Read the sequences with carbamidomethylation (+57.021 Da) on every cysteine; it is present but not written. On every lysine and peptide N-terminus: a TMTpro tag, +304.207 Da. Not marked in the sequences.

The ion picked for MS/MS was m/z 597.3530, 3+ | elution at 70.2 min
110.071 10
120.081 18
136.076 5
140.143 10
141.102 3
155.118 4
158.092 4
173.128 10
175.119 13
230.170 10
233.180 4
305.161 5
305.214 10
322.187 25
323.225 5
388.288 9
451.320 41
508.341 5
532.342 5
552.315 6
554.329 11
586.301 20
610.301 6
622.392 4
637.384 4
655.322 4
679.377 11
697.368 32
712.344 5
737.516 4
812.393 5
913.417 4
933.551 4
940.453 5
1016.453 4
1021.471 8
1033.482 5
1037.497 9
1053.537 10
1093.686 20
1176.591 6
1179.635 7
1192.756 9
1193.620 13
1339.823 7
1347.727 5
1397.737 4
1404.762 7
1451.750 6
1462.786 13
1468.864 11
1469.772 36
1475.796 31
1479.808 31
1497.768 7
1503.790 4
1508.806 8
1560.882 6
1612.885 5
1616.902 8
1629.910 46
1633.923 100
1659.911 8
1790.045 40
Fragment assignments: 175.12 -> y1 +R, 322.19 -> y2 +F, 697.37 -> y5 +VFE, 812.39 -> y6 +D, 940.45 -> y7 +Q, 1053.54 -> y8 +L, 737.52 -> b1 +K, 1093.69 -> b4 +LQD, 1192.76 -> b5 +V, 1339.82 -> b6 +F, 1468.86 -> b7 +E, 158.09 -> y1-NH3, 305.16 -> y2-NH3, 1790.05 -> p, 120.08 -> F immonium, 305.21 -> whole tag
Peptide: KLQDVFEFR, 99%
Modifications: only the fixed ones
Formula: C71[13C]14H134N16[15N]4O21
Calculated monoisotopic mass: 1789.0384 Da
Error: -0.7 ppm
Intensity explained: 27%
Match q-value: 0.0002
Source protein: Bromodomain-containing protein 2 (Brd2, Q6MGA9)
Protein positions: 440-448
Stretches of unproven order: none

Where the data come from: The biological material was derived from Rattus norvegicus. Experimental condition: material: hippocampus; time: young adult (8 weeks old at start); tmt mix: ethanol gavage and water gavage rats; fraction: 13. The peptides result from digestion with trypsin. Spectra from Q Exactive HF.